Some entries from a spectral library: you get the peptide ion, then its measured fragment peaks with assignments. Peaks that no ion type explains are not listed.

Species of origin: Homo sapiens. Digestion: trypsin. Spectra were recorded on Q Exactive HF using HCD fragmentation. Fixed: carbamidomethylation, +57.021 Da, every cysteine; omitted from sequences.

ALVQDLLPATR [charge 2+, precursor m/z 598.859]
- {84.046, 8} = Imm-Q-NH3
- {86.097, 100} = Imm-L/I
- {88.040, 4} = Imm-D
- {101.072, 7} = Imm-Q
- {157.135, 13} = a2
- {175.120, 18} = y1
- {185.130, 26} = b2
- {200.141, 11} = internal VQ-CO
- {228.134, 7} = internal VQ
- {284.197, 3} = b3
- {343.166, 4} = internal VQD
- {444.260, 24} = y4
- {448.250, 4} = y8-H2O^2
- {557.352, 9} = y5
- {670.427, 10} = y6
- {785.454, 16} = y7
- {896.499, 5} = y8-NH3
- {913.514, 16} = y8
- {1012.578, 5} = y9
Confidence in the match: 99%